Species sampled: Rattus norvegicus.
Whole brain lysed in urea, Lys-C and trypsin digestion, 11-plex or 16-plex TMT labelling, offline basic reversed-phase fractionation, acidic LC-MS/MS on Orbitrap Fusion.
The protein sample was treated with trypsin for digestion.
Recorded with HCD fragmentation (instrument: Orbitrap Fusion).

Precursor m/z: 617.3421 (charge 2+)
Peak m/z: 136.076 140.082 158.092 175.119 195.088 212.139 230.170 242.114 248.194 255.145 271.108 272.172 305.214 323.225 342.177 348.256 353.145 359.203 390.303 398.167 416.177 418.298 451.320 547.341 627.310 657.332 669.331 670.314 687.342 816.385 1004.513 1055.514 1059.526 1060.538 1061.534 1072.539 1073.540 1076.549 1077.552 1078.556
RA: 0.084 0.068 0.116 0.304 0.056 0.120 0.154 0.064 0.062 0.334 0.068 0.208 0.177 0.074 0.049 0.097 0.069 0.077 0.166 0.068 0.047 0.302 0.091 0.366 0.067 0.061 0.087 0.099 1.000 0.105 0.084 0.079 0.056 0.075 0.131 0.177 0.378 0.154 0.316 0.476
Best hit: (tmtpro)-IEPGSSSPR - very high, 99%
Mods: a TMTpro tag on the N-terminus
Molecular formula: C46[13C]7H89N13[15N]2O18
Matched intensity: 53%
Bonds covered: 5 of 8
Order not fixed by the main ion series: P3-S6
Fragment matches:
175.12 y1 +R
272.17 y2 +P
359.20 y3 +S
687.34 y7
816.39 y8 +E
418.30 b1 +(tmtpro)-I
547.34 b2 +E
158.09 y1-NH3
255.15 y2-NH3
342.18 y3-NH3
669.33 y7-H2O
670.31 y7-NH3
390.30 a1
242.11 internal-PGS
416.18 internal-PGSSS
305.21 intact tag